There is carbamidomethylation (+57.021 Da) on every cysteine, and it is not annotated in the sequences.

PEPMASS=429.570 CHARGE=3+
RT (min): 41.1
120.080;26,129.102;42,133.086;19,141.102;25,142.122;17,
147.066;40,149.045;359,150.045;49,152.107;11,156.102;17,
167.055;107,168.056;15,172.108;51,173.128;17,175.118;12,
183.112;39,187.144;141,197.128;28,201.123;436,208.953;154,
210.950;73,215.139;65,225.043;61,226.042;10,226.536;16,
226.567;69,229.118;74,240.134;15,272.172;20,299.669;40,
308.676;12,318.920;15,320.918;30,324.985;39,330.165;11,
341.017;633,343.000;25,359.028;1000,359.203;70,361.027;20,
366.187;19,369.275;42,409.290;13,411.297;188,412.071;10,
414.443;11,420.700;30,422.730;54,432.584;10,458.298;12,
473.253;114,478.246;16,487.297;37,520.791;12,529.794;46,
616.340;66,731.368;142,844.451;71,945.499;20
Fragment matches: 175.118: y1 | 201.123: a2 | 229.118: b2 | 272.172: y2 | 299.669: y5-H2O++ | 308.676: y5++ | 330.165: internal TLD | 359.203: y3 | 366.187: y6++ | 422.730: y7++ | 473.253: y8++ | 487.297: y4 | 520.791: y9-H2O++ | 529.794: y9++ | 616.340: y5 | 731.368: y6 | 844.451: y7 | 945.499: y8
Sequences that fit: {"DLLTLDEKSPR": "99%"}
Elemental formula: C55H95N15O20; Theoretical neutral mass: 1285.6878 Da; Intensity explained: 26%; Bonds covered: 9 of 10; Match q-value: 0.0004; Residues the ladder does not order: D1-L2

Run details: The sample was taken from Arabidopsis thaliana. Digestion: trypsin. Note that the data were acquired on Orbitrap Exploris 480 with HCD fragmentation.